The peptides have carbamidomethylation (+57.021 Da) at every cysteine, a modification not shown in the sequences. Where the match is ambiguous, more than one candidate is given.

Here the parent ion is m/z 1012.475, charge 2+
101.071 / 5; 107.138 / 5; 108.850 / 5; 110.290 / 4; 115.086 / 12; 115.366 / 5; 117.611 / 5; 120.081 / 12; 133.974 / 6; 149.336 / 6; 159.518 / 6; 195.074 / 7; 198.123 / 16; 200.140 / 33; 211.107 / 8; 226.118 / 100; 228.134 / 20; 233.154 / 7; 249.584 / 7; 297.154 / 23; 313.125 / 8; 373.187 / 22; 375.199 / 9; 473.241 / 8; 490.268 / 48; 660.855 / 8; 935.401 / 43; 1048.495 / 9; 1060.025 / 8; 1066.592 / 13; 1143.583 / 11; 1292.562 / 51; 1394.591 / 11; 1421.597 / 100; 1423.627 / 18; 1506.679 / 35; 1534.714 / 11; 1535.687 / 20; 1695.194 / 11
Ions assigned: 490.268 y4; 935.401 b7; 1048.495 b8 +L; 1292.562 b10 +ED; 1421.597 b11 +E; 1534.714 b12 +I; 473.241 y4-NH3; 373.187 int. PQF; 101.071 immonium Q; 120.081 immonium F
Shortlist:
1) RMQQFEDLEDEIPQFV (prob. 90%)
Modifications: none | Bonds covered: 5 of 15 | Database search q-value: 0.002 | Neutral mass: 2022.935 Da

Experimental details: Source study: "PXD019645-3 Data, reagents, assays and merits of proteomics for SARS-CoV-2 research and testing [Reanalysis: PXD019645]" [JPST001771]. Conditions of this sample: material: cells. Protease for the digest: trypsin. Source instrument: Orbitrap Fusion Lumos.